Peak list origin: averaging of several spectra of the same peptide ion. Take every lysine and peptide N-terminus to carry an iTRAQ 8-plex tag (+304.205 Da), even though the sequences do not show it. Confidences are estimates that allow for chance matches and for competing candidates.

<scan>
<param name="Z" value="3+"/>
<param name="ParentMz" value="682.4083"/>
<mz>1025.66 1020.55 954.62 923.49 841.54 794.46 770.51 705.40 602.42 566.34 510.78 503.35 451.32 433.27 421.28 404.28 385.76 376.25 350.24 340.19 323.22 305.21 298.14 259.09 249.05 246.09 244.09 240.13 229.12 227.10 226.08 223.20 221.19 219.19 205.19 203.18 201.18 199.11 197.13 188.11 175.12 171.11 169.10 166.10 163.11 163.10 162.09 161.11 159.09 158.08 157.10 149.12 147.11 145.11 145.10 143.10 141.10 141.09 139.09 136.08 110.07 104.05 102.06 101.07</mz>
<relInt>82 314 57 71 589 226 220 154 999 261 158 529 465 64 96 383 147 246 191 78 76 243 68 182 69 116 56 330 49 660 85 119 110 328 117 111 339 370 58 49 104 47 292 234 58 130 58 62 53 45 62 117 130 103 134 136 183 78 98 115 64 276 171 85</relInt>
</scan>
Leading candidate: VVVPAAIAPEIN(deam)DK
Confidence: confident, 99%
Share of listed intensity explained: 45%
Protein's organism: Escherichia coli
Order not fixed by the main ion series: P4-A5, I11-N12
Identified fragments: y1 (451.32); y2 (566.34); y4 (794.46); y5 (923.49); y6 (1020.55); y6++ (510.78); b1 (404.28); b2 (503.35); b3 (602.42); b5 (770.51); b6 (841.54); b7 (954.62); b8 (1025.66); int. PAA (240.13); int. APE (298.14); int. PEI (340.19); Imm-E (102.06); cleaved tag (305.21)

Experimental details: The sample analysed here came from Escherichia coli. Fragmentation = HCD.